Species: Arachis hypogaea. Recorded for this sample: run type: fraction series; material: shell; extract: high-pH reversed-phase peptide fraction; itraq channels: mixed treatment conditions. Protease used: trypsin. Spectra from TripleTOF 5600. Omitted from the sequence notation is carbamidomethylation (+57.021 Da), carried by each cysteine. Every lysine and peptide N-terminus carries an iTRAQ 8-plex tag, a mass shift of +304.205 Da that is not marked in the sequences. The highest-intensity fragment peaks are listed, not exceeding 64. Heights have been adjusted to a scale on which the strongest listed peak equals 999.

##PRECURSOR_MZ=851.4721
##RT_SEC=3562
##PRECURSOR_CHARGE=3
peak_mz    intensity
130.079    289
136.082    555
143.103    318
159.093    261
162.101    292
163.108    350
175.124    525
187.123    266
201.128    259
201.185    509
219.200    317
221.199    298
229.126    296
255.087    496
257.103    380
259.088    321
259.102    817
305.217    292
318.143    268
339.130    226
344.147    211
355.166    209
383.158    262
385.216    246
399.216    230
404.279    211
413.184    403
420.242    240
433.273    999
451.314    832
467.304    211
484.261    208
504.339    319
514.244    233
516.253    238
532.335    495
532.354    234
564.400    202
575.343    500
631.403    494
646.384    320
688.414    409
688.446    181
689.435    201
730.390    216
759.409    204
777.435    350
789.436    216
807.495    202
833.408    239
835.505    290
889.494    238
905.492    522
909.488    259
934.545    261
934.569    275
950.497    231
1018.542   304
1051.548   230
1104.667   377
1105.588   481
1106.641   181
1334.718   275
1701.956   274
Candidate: QVVGFVGLDDLSLQMASSLIR
Posterior probability: 0.99
Lower-ranked matches: none
Theoretical neutral mass: 2551.3987 Da
Error: -1.6 ppm
Cleavages seen: 13 of 20
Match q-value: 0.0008
Residues whose order the peaks leave open: G7-L8, S12-L13, S17-R21
Fragment assignments:
| m/z | ion |
|---|---|
| 433.273 | b1 |
| 504.339 | a2 |
| 532.335 | b2 |
| 575.343 | y5 |
| 631.403 | b3 |
| 646.384 | y6 |
| 688.414 | b4 |
| 759.409 | y7-H2O |
| 777.435 | y7 |
| 807.495 | a5 |
| 835.505 | b5 |
| 905.492 | y8 |
| 934.569 | b6 |
| 1051.548 | y20-H2O^2 |
| 1104.667 | b8 |
| 1105.588 | y10 |
| 1334.718 | b10 |